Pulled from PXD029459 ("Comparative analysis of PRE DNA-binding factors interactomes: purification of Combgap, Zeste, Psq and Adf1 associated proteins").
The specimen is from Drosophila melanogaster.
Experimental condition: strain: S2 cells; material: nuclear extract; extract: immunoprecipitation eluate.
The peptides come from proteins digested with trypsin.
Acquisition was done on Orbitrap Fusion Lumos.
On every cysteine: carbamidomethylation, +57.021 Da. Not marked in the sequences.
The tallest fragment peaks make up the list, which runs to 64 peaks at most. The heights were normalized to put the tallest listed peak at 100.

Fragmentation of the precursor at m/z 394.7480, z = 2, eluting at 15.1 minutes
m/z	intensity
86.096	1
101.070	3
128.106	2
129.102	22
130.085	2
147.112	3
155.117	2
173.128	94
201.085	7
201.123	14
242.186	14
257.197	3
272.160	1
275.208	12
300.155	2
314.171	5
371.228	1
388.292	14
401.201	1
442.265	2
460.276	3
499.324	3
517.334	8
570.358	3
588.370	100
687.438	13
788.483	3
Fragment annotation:
immonium L/I 86.096
y1-H2O 129.102
y1-NH3 130.085
y1 147.112
a2 173.128
AE internal 201.085
b2 201.123
LK internal 242.186
y2-H2O 257.197
b3 272.160
y2 275.208
VAE internal 300.155
AEL internal 314.171
ELK internal 371.228
y3 388.292
b4 401.201
AELK internal 442.265
y4-H2O 499.324
y4 517.334
y5-H2O 570.358
y5 588.370
y6 687.438
parent 788.483
Sequences that fit:
1. TVAELKK (prob. 0.99)
Formula: C35H65N9O11
Calculated monoisotopic mass: 787.4804 Da
Mass error: +1.4 ppm
Explained intensity: 97%
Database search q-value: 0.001
Residues the ladder does not order: none